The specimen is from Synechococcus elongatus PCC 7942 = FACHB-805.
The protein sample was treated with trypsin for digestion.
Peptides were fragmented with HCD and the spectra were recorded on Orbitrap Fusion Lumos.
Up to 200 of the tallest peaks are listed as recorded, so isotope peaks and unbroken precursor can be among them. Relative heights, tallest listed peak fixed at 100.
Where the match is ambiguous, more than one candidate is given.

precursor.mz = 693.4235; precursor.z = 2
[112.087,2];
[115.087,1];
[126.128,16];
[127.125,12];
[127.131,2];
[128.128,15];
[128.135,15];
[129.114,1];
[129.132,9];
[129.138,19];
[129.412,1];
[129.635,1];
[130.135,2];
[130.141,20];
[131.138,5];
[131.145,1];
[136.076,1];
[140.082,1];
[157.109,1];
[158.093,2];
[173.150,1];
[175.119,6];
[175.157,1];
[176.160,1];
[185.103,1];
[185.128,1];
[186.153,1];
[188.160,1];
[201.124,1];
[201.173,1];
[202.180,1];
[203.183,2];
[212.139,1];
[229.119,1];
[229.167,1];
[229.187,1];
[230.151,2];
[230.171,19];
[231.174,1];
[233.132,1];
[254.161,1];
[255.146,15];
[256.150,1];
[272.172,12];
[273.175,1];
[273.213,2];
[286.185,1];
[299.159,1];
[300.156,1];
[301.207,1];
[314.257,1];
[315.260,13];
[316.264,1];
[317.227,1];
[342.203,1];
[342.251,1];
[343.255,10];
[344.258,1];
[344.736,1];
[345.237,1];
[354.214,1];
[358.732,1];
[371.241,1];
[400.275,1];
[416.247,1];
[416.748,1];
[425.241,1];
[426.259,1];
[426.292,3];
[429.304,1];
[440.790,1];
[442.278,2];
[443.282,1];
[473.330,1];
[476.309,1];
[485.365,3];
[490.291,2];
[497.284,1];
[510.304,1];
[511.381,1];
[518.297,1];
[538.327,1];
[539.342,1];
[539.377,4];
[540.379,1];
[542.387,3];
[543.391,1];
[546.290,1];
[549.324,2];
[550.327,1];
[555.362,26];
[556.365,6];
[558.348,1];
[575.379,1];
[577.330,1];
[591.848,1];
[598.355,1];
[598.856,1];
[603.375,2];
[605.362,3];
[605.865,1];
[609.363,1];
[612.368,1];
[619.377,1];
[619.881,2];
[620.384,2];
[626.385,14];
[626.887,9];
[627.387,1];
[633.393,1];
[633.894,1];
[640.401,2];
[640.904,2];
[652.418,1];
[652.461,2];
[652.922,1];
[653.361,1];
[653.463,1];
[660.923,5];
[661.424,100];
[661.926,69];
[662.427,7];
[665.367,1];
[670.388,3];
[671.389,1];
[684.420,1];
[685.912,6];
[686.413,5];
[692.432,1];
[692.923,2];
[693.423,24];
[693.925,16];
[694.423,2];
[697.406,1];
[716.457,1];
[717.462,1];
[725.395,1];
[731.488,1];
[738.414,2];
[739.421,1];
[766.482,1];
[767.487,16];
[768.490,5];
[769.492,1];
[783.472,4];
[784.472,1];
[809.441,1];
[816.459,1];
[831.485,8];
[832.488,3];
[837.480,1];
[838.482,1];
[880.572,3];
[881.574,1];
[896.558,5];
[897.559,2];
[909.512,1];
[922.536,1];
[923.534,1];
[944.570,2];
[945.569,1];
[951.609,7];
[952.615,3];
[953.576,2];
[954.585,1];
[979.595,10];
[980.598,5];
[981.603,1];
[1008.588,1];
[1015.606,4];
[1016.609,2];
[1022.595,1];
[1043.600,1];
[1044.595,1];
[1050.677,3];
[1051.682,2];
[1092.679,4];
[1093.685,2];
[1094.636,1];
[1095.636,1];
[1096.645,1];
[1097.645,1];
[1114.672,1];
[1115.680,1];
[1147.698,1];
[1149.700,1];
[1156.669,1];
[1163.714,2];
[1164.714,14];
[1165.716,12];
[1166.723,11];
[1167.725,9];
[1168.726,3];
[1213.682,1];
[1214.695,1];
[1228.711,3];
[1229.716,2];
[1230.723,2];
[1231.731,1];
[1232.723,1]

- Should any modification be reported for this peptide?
  Yes, specifically a TMT 6/10/11-plex tag on the N-terminus and oxidation on M2.

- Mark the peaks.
  661.424,precursor-CH4SO++
661.926,precursor-CH4SO++ isotope
555.362,y5+
693.423,precursor++
130.141,tag reporter
230.171,cleaved tag
129.138,tag reporter
767.487,b5-CH4SO+
693.925,precursor++ isotope
126.128,tag reporter
128.128,tag reporter
255.146,y2-NH3+
128.135,tag reporter
315.260,a1+
127.125,tag reporter
272.172,y2+
343.255,b1+
979.595,y9-CH4SO+
129.132,tag reporter
831.485,b5+
951.609,b7-CH4SO+
662.427,precursor-CH4SO++ 2nd isotope
556.365,y5+ isotope
175.119,y1+
131.138,tag reporter
768.490,b5-CH4SO+ isotope
980.598,y9-CH4SO+ isotope
896.558,y8+
1015.606,b7+
783.472,y7+
539.377,b3-CH4SO+
880.572,b6-CH4SO+
952.615,b7-CH4SO+ isotope
670.388,y6+
426.292,b2-CH4SO+
1050.677,b8-CH4SO+
832.488,b5+ isotope
442.278,y4+
944.570,b6+
1051.682,b8-CH4SO+ isotope
1016.609,b7+ isotope
490.291,b2+
130.135,tag reporter
652.461,b4-CH4SO+
127.131,tag reporter
112.087,imm R-NH3
603.375,b3+
694.423,precursor++ 2nd isotope
158.093,y1-NH3+
897.559,y8+ isotope
371.241,y3+
1114.672,b8+
344.258,b1+ isotope
256.150,y2-NH3+ isotope
231.174,cleaved tag isotope
354.214,y3-NH3+
716.457,b4+
784.472,y7+ isotope
881.574,b6-CH4SO+ isotope
671.389,y6+ isotope
945.569,b6+ isotope
316.264,a1+ isotope
684.420,precursor-H2O++
575.379,a3+
1115.680,b8+ isotope
1043.600,y9+
540.379,b3-CH4SO+ isotope
653.463,b4-CH4SO+ isotope
342.203,internal-LID
254.161,y2-H2O+
273.175,y2+ isotope
1044.595,y9+ isotope
131.145,tag reporter
981.603,y9-CH4SO+ 2nd isotope
157.109,y1-H2O+
717.462,b4+ isotope
769.492,b5-CH4SO+ 2nd isotope
300.156,internal-DIA
653.361,y6-NH3+
443.282,y4+ isotope
129.114,imm R

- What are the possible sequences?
  #1 (tmt)-LM(ox)LIDIAVPR (99%)

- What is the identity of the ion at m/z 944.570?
  m/z 944.570: b6+, the first 6 residues (LMLIDI), charge 1+.

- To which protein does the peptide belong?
  Glutamyl-tRNA reductase (hemA, Q31QY3), residues 284 to 293.